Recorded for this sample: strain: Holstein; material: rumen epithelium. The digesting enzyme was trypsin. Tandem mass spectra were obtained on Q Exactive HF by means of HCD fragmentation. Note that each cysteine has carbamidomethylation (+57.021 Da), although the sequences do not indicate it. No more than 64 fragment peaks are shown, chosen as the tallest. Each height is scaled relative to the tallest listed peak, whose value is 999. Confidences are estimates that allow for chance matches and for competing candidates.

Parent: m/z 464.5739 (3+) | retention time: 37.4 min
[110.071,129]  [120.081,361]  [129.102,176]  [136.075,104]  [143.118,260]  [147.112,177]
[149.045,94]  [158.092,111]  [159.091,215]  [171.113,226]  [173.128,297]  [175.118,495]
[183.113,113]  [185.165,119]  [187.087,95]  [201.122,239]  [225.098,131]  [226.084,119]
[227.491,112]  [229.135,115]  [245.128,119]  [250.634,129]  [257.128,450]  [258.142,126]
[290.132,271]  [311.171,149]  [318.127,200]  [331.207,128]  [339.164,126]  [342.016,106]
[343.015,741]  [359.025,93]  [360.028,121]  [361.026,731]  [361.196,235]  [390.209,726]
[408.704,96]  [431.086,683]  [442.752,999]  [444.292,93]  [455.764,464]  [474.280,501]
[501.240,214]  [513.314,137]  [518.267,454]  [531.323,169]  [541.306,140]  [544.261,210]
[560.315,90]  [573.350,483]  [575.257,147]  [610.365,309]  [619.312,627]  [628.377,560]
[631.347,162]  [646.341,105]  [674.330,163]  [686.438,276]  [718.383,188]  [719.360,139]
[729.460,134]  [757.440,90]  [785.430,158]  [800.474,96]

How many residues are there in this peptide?
It contains 13 residues.

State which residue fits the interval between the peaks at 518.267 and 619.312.
Measured gap 101.045 versus residue mass 101.048: a match to threonine (T).

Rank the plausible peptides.
1. MWVTGVVTQGASR (confidence 0.99)

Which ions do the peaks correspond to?
158.092 (y1-NH3); 159.091 (imm(W)); 175.118 (y1); 250.634 (y5-H2O^2); 258.142 (VTG internal); 290.132 (a2); 318.127 (b2); 390.209 (y4); 501.240 (y5-NH3); 518.267 (y5); 619.312 (y6); 674.330 (b6); 718.383 (y7)

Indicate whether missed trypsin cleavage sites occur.
None were missed.

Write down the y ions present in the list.
y1, y4, y5, y6 and y7.

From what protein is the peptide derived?
Lactadherin (MFGE8, Q95114), residues 175 to 187.